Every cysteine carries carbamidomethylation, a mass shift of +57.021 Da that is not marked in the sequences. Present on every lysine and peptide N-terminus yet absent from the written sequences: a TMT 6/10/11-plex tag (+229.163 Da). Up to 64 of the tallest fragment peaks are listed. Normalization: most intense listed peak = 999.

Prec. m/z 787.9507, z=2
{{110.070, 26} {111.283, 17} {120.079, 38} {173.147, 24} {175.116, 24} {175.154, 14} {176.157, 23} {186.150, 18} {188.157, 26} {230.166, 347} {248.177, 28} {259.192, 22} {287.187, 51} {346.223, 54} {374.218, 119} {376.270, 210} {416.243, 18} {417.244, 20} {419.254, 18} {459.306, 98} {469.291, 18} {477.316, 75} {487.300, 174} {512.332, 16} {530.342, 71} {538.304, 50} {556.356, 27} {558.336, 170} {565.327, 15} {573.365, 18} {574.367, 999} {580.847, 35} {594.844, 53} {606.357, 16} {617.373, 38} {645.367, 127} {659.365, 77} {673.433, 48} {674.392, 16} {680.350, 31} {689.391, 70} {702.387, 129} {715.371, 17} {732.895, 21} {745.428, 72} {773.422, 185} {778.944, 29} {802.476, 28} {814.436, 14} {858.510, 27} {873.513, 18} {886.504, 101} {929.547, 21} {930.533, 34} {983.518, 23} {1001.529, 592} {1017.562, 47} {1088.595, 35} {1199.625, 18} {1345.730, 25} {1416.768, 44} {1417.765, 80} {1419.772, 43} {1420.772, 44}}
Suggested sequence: GSLASGALDPTK [99%]
Molecular formula: C63[13C]8H121N15[15N]2O22
Precursor mass error: -13.5 ppm
Cleavages seen: 11 of 11
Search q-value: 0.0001
Source protein: Breakpoint cluster region protein (Bcr, Q6PAJ1)
Location: 474-485
Protein's organism: Mus musculus
Precursor neutral mass: 1573.887 Da
Peak annotations: y3 (574.367) | b9 (1001.529) | cleaved tag (230.166) | y1 (376.270) | b7 (773.422) | b3 (487.300) | b4 (558.336) | b6 (702.387) | b5 (645.367) | b2 (374.218) | b8 (886.504) | a3 (459.306) | y2 (477.316) | a7 (745.428) | a4 (530.342) | y4 (689.391) | a2 (346.223) | b1 (287.187) | y8 (1017.562) | a5 (617.373) | y9 (1088.595) | y7 (930.533) | precursor-H2O^2 (778.944) | y5 (802.476) | a8 (858.510) | y3-H2O (556.356) | b9-H2O (983.518) | a1 (259.192) | y6 (873.513) | b3-H2O (469.291) | b11 (1199.625) | a6 (674.392)

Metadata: Sampled organism(s): Mus musculus. The digesting enzyme was trypsin. The peptide ions were fragmented by HCD; the mass spectrometer was Orbitrap Exploris 240.